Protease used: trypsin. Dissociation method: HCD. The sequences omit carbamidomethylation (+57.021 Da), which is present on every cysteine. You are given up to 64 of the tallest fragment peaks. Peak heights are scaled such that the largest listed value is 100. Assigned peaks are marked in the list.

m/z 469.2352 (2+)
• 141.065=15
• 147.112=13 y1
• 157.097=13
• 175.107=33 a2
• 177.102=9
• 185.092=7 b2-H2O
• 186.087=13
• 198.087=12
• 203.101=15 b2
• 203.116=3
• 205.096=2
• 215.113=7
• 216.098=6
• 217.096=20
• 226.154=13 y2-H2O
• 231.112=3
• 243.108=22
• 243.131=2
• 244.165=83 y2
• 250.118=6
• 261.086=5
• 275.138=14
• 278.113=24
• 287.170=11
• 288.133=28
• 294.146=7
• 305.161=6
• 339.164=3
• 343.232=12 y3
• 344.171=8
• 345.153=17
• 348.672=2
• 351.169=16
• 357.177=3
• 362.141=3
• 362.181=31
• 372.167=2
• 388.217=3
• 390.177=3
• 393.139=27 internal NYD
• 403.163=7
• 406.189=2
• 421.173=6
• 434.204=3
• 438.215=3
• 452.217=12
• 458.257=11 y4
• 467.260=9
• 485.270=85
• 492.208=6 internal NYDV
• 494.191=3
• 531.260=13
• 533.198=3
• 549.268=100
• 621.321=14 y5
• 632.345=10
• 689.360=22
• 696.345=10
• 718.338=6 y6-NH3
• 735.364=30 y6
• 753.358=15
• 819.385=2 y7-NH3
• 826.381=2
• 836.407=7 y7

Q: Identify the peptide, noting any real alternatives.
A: TTNYDVPK
Match confidence: 0.99

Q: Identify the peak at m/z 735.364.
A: That peak, m/z 735.364, is y6: the last 6 residues (NYDVPK), charge 1+.